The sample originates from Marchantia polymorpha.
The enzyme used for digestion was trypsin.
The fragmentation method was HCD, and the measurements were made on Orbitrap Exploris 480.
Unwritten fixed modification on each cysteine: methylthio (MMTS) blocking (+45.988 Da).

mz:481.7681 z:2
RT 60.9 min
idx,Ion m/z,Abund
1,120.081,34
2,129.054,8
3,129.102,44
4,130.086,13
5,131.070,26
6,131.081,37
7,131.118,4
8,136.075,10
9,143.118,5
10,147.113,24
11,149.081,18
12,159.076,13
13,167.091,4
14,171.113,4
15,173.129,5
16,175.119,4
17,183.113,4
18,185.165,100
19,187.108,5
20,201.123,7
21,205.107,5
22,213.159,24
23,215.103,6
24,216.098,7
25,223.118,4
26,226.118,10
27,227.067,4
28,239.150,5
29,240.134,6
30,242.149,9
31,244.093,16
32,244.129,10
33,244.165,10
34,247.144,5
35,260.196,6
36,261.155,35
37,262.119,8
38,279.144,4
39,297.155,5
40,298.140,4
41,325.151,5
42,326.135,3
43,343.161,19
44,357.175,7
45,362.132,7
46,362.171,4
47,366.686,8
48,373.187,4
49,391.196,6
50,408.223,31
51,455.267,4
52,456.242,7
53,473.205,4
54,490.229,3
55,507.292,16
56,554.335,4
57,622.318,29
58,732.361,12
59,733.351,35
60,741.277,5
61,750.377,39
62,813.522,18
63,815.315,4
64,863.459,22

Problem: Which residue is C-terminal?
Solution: K (lysine).

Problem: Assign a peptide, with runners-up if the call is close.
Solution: VLQDVFNK - 99%

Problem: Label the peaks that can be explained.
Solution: 147.113: y1+; 261.155: y2+; 408.223: y3+; 507.292: y4+; 622.318: y5+; 750.377: y6+; 863.459: y7+; 213.159: b2+; 456.242: b4+; 129.102: y1-H2O+; 130.086: y1-NH3+; 244.129: y2-NH3+; 391.196: y3-NH3+; 732.361: y6-H2O+; 733.351: y6-NH3+; 366.686: y6-H2O++; 185.165: a2+; 187.108: internal-DV-CO; 215.103: internal-DV; 216.098: internal-QD-CO; 242.149: internal-LQ; 244.093: internal-QD; 247.144: internal-VF; 262.119: internal-FN; 343.161: internal-QDV; 357.175: internal-LQD; 362.171: internal-DVF; 490.229: internal-QDVF; 120.081: imm F